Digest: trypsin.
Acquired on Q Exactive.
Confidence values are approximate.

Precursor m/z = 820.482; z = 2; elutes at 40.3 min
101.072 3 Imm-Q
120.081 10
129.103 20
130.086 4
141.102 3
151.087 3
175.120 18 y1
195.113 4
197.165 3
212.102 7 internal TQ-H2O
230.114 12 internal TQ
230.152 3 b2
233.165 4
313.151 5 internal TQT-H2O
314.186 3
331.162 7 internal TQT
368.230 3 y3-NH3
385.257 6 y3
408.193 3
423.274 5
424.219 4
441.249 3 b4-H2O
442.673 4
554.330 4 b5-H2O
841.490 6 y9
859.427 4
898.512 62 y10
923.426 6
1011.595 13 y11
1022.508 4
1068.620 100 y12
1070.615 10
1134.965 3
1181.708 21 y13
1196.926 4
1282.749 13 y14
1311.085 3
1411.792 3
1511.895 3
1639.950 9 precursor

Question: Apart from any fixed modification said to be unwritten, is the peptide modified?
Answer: Nope.

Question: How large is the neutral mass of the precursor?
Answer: 1638.949 Da, obtained as 2 × (m/z − 1.00728).

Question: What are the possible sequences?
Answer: KTQTIGIGGGTVAAPLR
Probability correct: 0.99
Other contenders: none

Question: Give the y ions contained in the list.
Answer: y1, y3, y9, y10, y11, y12, y13 and y14.

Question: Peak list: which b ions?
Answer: b2.

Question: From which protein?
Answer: ArgE/DapE family peptidase (HMPREF9195_02074, A0AA87TE75, Treponema medium), residues 350 to 366.